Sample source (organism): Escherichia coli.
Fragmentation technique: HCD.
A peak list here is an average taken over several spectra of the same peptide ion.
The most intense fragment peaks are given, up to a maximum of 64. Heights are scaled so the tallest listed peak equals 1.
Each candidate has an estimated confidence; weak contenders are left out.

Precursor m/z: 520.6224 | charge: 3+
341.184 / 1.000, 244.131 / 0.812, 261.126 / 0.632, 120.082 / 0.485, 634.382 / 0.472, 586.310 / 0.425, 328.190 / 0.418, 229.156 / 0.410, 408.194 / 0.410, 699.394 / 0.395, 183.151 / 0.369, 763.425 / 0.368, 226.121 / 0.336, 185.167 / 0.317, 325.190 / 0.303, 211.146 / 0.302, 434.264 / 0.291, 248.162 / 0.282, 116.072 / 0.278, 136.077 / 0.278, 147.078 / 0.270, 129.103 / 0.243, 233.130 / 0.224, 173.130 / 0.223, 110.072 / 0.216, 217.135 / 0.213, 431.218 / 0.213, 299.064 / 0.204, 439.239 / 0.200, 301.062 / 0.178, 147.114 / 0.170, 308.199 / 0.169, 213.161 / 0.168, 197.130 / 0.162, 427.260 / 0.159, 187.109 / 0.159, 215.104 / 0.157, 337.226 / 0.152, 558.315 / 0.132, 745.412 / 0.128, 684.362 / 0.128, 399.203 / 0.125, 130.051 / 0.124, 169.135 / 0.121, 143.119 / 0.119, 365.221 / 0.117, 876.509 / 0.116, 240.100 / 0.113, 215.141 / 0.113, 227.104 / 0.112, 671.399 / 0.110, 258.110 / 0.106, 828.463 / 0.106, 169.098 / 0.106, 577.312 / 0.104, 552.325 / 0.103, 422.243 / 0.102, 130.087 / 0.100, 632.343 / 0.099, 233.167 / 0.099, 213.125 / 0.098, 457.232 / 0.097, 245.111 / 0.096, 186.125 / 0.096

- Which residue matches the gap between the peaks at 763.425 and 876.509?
  The gap equals 113.084 and corresponds to leucine or isoleucine (L/I), which has a residue mass of 113.084.

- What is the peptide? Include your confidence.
  VDLVEQLESLSVTK
Conf.: high, 99%
Lower-ranked matches: none

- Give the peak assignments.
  [(116.072, "y2-NH3++"), (129.103, "y1-H2O"), (130.087, "y1-NH3"), (147.114, "y1"), (187.109, "a2"), (215.104, "b2"), (248.162, "y2"), (328.190, "b3"), (427.260, "b4"), (434.264, "y4"), (457.232, "internal DLVE"), (634.382, "y6"), (684.362, "b6"), (745.412, "y7-H2O"), (763.425, "y7"), (876.509, "y8")]

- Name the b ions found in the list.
  b2, b3, b4 and b6.

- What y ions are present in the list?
  y1, y2, y4, y6, y7 and y8.

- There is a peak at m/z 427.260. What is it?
  The peak at m/z 427.260 is the ion b4, which here means the first 4 residues (VDLV), charge 1+.